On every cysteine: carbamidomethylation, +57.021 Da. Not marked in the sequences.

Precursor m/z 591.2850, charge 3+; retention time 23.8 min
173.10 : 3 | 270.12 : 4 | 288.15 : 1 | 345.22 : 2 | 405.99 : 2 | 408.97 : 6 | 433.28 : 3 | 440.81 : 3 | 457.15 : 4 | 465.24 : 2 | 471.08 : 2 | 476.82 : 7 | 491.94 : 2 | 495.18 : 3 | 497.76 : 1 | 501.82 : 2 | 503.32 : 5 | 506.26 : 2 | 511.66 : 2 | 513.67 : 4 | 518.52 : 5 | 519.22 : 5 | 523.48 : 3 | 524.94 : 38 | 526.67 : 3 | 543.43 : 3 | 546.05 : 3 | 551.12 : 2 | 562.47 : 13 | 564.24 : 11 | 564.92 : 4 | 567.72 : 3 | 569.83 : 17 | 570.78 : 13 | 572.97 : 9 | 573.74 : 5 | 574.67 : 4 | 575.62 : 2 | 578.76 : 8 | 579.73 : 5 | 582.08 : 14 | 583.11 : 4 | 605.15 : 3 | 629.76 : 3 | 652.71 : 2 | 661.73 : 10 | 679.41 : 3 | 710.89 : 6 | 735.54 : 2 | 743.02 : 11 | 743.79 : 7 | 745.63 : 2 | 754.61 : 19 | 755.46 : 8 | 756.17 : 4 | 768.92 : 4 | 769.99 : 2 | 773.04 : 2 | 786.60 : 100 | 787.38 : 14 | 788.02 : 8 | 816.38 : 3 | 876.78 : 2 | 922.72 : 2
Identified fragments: 173.10 = a2, 433.28 = b4-H2O, 523.48 = y8(2+), 524.94 = y12(3+), 562.47 = y13(3+), 564.24 = y4, 578.76 = y9-H2O(2+), 661.73 = y10(2+), 679.41 = y5, 743.02 = y11(2+) or b12(2+), 786.60 = y12(2+), 816.38 = y6
Top candidate: SLSYM(+15.99)ETKHDEFIR
Probability correct: 0.99
Theoretical neutral mass: 1770.8247 Da
Mass error: +4.8 ppm
Share of listed intensity explained: 46%
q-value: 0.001
Taxon: Trypanosoma brucei
Residues whose order the peaks leave open: S3-Y4, M5-E6, T7-K8, E11-R14

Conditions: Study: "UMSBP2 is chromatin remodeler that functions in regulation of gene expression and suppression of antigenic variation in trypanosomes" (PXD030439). Sample origin: Trypanosoma brucei. Sample conditions: material: cell lysate; treatment: affinity pull-down with TbUMSBP2 bait; extract: high-salt eluate, SDS-PAGE gel band, tryptic digest. The digest was prepared with trypsin. Instrument: LTQ Orbitrap (fragmentation by CID). Fragment masses are of low resolution, good to about 0.5 m/z.